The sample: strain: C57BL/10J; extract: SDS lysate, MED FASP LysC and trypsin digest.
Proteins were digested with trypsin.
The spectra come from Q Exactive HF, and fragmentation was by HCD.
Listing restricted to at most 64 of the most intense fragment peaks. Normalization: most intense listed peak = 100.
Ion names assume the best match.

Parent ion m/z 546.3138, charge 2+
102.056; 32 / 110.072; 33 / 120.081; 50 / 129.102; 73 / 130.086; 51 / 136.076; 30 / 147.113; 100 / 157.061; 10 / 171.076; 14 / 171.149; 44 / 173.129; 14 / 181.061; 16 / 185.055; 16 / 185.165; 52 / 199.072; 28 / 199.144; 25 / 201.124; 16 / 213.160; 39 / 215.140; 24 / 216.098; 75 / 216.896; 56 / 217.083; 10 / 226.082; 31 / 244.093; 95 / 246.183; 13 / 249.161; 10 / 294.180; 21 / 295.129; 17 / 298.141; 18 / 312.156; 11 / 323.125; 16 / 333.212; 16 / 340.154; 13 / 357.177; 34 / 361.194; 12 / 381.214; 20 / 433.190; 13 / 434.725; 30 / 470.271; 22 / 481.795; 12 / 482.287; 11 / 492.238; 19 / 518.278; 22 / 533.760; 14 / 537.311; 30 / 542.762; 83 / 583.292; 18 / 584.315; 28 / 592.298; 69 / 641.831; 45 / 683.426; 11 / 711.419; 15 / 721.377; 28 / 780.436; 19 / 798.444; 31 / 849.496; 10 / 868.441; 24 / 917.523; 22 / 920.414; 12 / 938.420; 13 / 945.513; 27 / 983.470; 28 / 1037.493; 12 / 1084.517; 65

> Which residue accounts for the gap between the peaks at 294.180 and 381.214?
The separation is 87.034, consistent with serine (S) at residue mass 87.032.

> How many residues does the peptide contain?
It contains 9 residues.

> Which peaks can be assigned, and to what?
147.113: y1+; 294.180: y2+; 381.214: y3+; 849.496: y7+; 481.795: y8++; 470.271: b4+; 711.419: b6+; 798.444: b7+; 945.513: b8+; 129.102: y1-H2O+; 130.086: y1-NH3+; 780.436: b7-H2O+; 102.056: a1+; 215.140: a2+; 917.523: a8+; 537.311: precursor-H2O++; 120.081: F immonium

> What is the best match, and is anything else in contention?
ELARQISFK
How sure: confident
Next best: n/a
Probable second peptide in the scan: NEIVVTDFHNHSVK (3+, m/z 546.95): 244.093: b2+; 246.183: y2+; 333.212: y3+; 357.177: b3+; 584.315: y5+; 721.377: y6+; 868.441: y7+; 983.470: y8+; 1084.517: y9+